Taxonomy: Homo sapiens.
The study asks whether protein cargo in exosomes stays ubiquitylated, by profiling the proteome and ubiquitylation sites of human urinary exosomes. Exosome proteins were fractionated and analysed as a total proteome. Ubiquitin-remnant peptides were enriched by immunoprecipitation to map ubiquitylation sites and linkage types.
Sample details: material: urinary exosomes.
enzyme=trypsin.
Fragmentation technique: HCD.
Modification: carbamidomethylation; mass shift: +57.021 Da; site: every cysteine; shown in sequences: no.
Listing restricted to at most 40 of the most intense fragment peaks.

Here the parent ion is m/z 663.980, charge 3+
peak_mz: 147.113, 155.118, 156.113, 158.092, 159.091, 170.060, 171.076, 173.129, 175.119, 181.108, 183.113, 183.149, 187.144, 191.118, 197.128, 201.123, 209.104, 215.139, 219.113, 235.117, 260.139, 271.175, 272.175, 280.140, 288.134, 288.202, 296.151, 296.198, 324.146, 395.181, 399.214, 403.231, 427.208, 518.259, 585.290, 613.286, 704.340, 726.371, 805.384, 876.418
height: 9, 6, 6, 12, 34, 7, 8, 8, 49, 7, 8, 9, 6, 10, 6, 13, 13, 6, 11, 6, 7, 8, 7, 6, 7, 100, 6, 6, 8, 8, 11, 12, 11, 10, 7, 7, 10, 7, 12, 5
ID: FAAHWLGDNTATWDDLR isolated at M+1 (strong, 90%)
Intensity explained: 78% | Cleavages seen: 11 of 16
Peak labels: 158.092: y1-NH3, 159.091: imm W, 175.119: y1, 181.108: int. AH-CO, 191.118: a2, 209.104: int. AH, 219.113: b2, 260.139: int. TW-CO, 271.175: y2-NH3, 280.140: int. AAH, 288.134: int. TW, 288.202: y2, 296.151: int. HW-CO, 324.146: int. HW, 395.181: int. AHW, 399.214: a4, 403.231: y3, 427.208: b4, 518.259: y4, 585.290: a5, 613.286: b5, 704.340: y5, 726.371: b6, 805.384: y6, 876.418: y7